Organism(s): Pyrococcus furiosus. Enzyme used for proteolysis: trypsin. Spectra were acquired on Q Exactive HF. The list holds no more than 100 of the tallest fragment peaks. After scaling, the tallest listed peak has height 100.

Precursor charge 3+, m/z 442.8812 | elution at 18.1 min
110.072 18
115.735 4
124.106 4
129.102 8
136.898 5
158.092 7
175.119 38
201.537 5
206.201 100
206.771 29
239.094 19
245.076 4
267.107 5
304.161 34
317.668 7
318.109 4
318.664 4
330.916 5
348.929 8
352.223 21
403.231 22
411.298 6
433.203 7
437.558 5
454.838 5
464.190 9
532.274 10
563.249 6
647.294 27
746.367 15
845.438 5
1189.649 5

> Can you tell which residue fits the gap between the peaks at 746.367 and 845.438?
The spacing of 99.071 matches valine (V), whose residue mass is 99.068.

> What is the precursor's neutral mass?
From (m/z − 1.00728) × 3 we get 1325.622 Da.

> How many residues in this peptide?
12 residues long.

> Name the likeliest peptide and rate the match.
GGTEHVVDEVER
Match confidence: 99%

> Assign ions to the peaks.
H immonium: 110.07
y1-NH3: 158.09
y1: 175.12
internal DE: 245.08
internal EH: 267.11
y2: 304.16
y3: 403.23
b5-H2O: 464.19
y4: 532.27
b6-H2O: 563.25
y5: 647.29
y6: 746.37
y7: 845.44

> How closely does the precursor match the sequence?
Calculated m/z: 442.8810; error: +0.5 ppm.